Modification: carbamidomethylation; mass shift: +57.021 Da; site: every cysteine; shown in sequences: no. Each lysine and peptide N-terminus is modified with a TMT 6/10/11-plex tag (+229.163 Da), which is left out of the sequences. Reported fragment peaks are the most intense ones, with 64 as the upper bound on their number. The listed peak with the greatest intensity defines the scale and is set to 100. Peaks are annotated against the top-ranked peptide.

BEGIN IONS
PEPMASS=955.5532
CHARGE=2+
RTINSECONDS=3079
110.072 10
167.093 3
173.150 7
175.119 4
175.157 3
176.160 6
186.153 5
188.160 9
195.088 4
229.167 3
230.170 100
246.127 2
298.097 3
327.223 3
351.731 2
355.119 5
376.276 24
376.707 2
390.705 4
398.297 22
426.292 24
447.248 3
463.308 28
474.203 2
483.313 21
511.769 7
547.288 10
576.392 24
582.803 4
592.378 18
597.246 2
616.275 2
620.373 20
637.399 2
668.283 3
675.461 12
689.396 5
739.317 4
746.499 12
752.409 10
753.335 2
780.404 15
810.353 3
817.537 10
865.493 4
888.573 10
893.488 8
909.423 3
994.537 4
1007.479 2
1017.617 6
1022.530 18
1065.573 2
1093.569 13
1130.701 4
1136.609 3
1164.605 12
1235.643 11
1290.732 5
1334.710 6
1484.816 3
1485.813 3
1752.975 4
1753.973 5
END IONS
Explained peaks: 376.276 y1 +K, 463.308 y2 +S, 576.392 y3 +L, 675.461 y4 +V, 746.499 y5 +A, 817.537 y6 +A, 888.573 y7 +A, 1017.617 y8 +E, 1130.701 y9 +L, 1290.732 y10 +C, 1484.816 y12 +GH, 327.223 b1 +P, 426.292 b2 +V, 483.313 b3 +G, 620.373 b4 +H, 780.404 b5 +C, 893.488 b6 +L, 1022.530 b7 +E, 511.769 b7 2+, 1093.569 b8 +A, 547.288 b8 2+, 1164.605 b9 +A, 582.803 b9 2+, 1235.643 b10 +A, 1334.710 b11 +V, 398.297 a2, 592.378 a4, 752.409 a5, 865.493 a6, 994.537 a7, 1065.573 a8, 1136.609 a9, 167.093 internal-GH-CO, 195.088 internal-GH, 298.097 internal-HC, 355.119 internal-GHC, 474.203 internal-CLEA, 110.072 imm H, 230.170 whole tag, 1485.813 y12 isotope
Candidates, best first: {"PVGHCLEAAAVLSK": "99%"}
Formula: C79[13C]8H146N20[15N]2O23S; Precursor error: +3.0 ppm; Species: Mus musculus; Residues whose order the peaks leave open: none

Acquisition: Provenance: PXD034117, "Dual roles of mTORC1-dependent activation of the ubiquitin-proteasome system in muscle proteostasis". Sample organism: Mus musculus. Sample conditions: material: skeletal muscle. Digestion of the proteins employed trypsin. Spectrometer: Q Exactive HF.